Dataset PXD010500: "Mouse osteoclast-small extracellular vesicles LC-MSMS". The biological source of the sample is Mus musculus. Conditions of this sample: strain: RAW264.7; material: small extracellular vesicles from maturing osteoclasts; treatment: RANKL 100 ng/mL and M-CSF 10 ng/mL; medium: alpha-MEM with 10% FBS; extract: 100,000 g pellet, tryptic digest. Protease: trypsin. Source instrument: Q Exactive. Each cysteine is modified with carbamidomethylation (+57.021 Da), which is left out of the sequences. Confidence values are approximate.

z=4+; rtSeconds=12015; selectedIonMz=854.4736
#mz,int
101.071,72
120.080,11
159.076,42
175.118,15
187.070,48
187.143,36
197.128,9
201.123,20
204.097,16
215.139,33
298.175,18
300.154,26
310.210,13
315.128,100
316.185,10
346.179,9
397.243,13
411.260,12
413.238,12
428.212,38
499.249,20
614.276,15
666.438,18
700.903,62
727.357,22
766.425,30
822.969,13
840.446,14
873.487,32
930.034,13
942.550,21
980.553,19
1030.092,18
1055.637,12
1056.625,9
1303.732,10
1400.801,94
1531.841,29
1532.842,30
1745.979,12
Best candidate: DAQIADILSTAGTVVTITIMPTFIFEHIIKR (almost certain, 99%)
Modified residues: none | Molecular formula: C156H256N38O45S | Monoisotopic mass: 3413.8632 Da | Error: +0.6 ppm | Bond coverage: 18 of 30 | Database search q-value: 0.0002 | From protein: Syntenin-1 (Sdcbp, O08992) | Residues: 252-282 | Taxon: Mus musculus | Precursor neutral mass: 3413.865 Da
What each peak is: 175.118: y1 | 666.438: y5 | 942.550: y7 | 1055.637: y8 | 1400.801: y11 | 700.903: y11(2+) | 1531.841: y12 | 766.425: y12(2+) | 822.969: y13(2+) | 1745.979: y14 | 873.487: y14(2+) | 930.034: y15(2+) | 980.553: y16(2+) | 1030.092: y17(2+) | 187.070: b2 | 315.128: b3 | 428.212: b4 | 499.249: b5 | 614.276: b6 | 727.357: b7 | 840.446: b8 | 159.076: a2 | 187.143: int. TI-28 | 197.128: int. TI-18 | 201.123: int. LS | 215.139: int. TI | 298.175: int. TIT-18 | 300.154: int. IAD | 316.185: int. TIT | 346.179: int. TIM | 413.238: int. IADI | 101.071: immonium Q | 120.080: immonium F | 1532.842: y12 M+1